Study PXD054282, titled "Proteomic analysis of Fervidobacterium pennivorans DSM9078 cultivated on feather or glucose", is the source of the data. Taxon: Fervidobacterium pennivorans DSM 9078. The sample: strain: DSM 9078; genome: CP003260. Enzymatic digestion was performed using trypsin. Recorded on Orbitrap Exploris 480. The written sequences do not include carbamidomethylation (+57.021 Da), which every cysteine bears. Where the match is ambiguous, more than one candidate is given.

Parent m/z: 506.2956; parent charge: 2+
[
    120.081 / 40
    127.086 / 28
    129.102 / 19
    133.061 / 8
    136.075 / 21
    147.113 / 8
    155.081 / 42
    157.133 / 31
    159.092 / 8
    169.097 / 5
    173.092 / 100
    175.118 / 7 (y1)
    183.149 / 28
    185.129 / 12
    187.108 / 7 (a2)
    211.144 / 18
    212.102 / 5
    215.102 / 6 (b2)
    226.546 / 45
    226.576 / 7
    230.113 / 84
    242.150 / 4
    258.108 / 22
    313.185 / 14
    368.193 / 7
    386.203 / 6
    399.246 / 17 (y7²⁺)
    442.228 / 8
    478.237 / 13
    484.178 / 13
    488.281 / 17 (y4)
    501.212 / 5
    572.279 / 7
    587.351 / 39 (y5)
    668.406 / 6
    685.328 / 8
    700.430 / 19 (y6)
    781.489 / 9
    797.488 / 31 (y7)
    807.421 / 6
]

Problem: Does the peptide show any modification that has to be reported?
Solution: Negative.

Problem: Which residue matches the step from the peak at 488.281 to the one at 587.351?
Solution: The difference is 99.070, which corresponds to valine (V), residue mass 99.068.

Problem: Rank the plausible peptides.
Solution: VDPLVELAR
Assignment confidence: 0.99

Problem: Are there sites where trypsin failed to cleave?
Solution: No site was missed.

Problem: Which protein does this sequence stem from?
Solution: D-ornithine 4,5-aminomutase S subunit (Ferpe_1993, H9UEU8), residues 35 to 43.